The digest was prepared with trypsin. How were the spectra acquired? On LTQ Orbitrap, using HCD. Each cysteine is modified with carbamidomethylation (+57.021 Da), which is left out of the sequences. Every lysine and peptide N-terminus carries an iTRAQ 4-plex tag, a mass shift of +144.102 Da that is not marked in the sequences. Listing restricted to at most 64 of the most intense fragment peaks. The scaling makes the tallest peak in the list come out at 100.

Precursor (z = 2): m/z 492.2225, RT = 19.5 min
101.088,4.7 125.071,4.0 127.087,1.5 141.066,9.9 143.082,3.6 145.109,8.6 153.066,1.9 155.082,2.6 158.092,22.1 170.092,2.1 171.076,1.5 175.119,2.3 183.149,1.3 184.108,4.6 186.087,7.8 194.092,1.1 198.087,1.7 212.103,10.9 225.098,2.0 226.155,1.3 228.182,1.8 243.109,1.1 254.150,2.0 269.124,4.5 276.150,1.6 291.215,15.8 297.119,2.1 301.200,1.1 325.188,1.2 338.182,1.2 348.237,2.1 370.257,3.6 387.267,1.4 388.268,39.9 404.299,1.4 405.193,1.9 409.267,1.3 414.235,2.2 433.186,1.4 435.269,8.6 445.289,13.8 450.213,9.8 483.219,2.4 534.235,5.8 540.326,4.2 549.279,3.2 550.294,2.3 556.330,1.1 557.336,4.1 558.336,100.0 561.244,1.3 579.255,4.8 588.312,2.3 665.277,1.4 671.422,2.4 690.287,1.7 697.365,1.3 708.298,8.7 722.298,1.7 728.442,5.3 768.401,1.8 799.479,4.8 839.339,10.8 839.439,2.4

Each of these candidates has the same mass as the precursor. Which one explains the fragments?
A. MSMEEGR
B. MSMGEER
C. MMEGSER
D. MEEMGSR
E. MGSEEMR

Answer: D (MEEMGSR).

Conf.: confident
Fragment assignments:
* 145.109 = tag ion
* 158.092 = y1-NH3
* 175.119 = y1
* 276.150 = b1
* 405.193 = b2
* 433.186 = y4-NH3
* 450.213 = y4
* 483.219 = prec-H2O^2
* 534.235 = b3
* 561.244 = y5-H2O
* 579.255 = y5
* 665.277 = b4
* 690.287 = y6-H2O
* 708.298 = y6
* 722.298 = b5